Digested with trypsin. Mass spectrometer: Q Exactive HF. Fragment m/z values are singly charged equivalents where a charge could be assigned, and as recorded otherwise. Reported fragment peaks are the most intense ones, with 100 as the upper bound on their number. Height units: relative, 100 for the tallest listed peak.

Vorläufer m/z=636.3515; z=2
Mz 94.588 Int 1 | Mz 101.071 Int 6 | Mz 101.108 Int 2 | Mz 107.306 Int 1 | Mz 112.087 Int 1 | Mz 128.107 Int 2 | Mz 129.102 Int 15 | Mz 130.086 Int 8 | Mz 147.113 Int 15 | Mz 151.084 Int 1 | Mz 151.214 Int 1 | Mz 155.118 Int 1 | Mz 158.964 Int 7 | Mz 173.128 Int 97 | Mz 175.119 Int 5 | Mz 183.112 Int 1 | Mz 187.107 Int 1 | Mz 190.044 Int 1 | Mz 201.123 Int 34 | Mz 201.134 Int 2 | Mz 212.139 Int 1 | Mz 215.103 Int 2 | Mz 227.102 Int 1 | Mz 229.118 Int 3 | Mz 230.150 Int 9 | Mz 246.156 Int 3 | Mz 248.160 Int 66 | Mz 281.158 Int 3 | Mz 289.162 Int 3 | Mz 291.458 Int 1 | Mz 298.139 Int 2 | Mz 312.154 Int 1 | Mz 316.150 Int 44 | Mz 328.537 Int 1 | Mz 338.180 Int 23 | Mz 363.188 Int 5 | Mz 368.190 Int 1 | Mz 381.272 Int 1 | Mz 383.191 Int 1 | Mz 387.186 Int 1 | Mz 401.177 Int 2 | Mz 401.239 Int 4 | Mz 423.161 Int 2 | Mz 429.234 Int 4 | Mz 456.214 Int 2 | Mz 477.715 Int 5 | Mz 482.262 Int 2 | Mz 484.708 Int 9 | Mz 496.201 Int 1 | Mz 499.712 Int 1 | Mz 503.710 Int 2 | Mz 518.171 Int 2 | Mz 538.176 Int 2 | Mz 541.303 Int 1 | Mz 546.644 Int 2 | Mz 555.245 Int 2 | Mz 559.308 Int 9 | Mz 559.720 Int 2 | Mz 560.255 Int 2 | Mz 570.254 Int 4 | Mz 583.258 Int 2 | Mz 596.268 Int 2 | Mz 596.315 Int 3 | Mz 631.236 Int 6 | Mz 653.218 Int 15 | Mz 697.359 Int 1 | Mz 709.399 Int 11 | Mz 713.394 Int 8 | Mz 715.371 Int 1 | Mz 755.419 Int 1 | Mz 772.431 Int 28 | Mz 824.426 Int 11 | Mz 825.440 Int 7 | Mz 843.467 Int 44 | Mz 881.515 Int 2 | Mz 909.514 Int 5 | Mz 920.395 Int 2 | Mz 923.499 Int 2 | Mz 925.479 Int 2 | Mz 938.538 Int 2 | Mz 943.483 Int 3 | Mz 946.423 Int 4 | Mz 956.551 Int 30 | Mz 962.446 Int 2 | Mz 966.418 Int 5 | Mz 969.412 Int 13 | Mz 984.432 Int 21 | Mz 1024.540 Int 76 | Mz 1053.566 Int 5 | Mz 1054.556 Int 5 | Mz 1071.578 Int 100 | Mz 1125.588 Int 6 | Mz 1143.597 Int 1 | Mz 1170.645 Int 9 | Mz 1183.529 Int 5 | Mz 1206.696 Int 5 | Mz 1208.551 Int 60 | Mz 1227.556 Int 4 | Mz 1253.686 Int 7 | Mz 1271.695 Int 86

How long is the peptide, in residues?
12 residues.

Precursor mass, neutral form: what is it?
1270.688 Da; that is (m/z − 1.00728) times 2.

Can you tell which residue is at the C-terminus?
Lysine, symbol K.

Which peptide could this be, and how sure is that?
TVDLAGRPVDTK (99%)

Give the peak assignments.
101.108 = imm(K), 112.087 = imm(R-NH3), 129.102 = y1-H2O, 130.086 = y1-NH3, 147.113 = y1, 173.128 = a2, 183.112 = b2-H2O, 187.107 = int VD-CO, 201.123 = b2, 215.103 = int VD, 229.118 = int DL, 230.150 = y2-H2O, 248.160 = y2, 298.139 = b3-H2O, 312.154 = int PVD, 316.150 = b3, 363.188 = y3, 401.239 = a4, 429.234 = b4, 482.262 = b5-H2O, 541.303 = y5-H2O, 559.308 = y5, 713.394 = b7, 772.431 = y7, 843.467 = y8, 881.515 = a9, 909.514 = b9, 938.538 = y9-H2O, 956.551 = y9, 1024.540 = b10, 1053.566 = y10-H2O, 1054.556 = y10-NH3, 1071.578 = y10, 1125.588 = b11, 1170.645 = y11, 1271.695 = p

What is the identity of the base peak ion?
Assignment for m/z 1071.578: y10, i.e. the last 10 residues (DLAGRPVDTK), charge 1+.